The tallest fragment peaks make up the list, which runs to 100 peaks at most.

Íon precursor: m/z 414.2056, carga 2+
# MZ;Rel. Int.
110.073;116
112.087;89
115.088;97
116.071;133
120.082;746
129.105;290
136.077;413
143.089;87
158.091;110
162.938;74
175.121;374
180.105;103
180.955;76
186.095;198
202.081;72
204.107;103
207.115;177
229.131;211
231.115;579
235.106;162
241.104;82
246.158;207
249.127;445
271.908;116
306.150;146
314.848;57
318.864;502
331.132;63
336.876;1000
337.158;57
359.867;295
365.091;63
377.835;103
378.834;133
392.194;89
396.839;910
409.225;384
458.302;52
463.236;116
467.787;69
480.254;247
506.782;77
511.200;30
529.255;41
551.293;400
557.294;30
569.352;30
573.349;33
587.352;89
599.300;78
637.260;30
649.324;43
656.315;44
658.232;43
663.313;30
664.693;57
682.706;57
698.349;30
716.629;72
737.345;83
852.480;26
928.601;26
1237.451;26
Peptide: EFAAYAR - firm, 99%
Formula: C38H54N10O11 | Theoretical neutral mass: 826.3974 Da | Matched intensity: 36% | Bonds covered: 6 of 6 | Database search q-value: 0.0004 | Protein: Peptidase M20 domain-containing protein 2 (Cgl0102, Q8NU45) | Position in protein: 388-394 | Precursor neutral mass: 826.397 Da | Stretches of unproven order: none
Assigned peaks: 112.087 (R-NH3 immonium) | 120.082 (F immonium) | 136.077 (Y immonium) | 158.091 (y1-NH3) | 175.121 (y1) | 229.131 (y2-NH3) | 246.158 (y2) | 249.127 (a2) | 392.194 (y3-NH3) | 409.225 (y3) | 463.236 (y4-NH3) | 480.254 (y4) | 551.293 (y5) | 698.349 (y6)

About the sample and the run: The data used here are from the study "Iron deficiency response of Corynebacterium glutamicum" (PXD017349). The sample under study is from Corynebacterium glutamicum ATCC 13032. Recorded for this sample: strain: ATCC 13032; genotype: wild type; material: cells; medium: glucose minimal medium; time: late exponential phase; treatment: regular iron; dose: 36 µM iron. The sample was digested using trypsin. Spectra from TripleTOF 6600.